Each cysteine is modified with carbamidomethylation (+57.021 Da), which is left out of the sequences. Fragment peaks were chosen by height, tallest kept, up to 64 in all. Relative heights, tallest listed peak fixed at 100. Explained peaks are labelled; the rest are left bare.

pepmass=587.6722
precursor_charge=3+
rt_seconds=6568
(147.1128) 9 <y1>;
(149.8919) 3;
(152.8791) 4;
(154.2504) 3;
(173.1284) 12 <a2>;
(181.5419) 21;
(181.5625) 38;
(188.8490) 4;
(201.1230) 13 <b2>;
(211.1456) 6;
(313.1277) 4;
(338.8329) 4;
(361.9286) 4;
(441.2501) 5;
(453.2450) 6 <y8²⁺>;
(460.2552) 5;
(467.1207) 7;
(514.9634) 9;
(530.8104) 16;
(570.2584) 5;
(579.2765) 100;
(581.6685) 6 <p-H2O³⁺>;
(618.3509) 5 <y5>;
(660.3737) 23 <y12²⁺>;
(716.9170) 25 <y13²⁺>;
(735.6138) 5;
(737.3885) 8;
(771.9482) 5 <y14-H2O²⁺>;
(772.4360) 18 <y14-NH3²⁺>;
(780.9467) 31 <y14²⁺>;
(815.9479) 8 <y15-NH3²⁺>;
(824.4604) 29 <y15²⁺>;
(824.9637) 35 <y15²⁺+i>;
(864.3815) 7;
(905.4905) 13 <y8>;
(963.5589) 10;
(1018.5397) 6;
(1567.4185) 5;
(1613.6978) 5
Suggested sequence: LSQLTSLLSSIEDKVK, fairly confident
Modified residues: none; Calculated monoisotopic mass: 1759.9931 Da; Mass error: +0.9 ppm; Bond coverage: 7 of 15; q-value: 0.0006; Protein match: Phosphatidylinositol 3,4,5-trisphosphate 5-phosphatase 1 (Inpp5d, Q9ES52); Residues: 268-283; Species: Mus musculus; Precursor neutral mass: 1759.995 Da

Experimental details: Species: Mus musculus. Experimental condition: strain: immortalized bone-marrow-derived macrophages (iBMDM); material: cells; genotype: wild type; treatment: Pam3CSK4 priming then transfected Kdo2-lipid A (double stimulation); time: 6 h priming then 24 h transfection. Digestion protease: trypsin. MS/MS on LTQ Orbitrap Elite, fragmentation by HCD.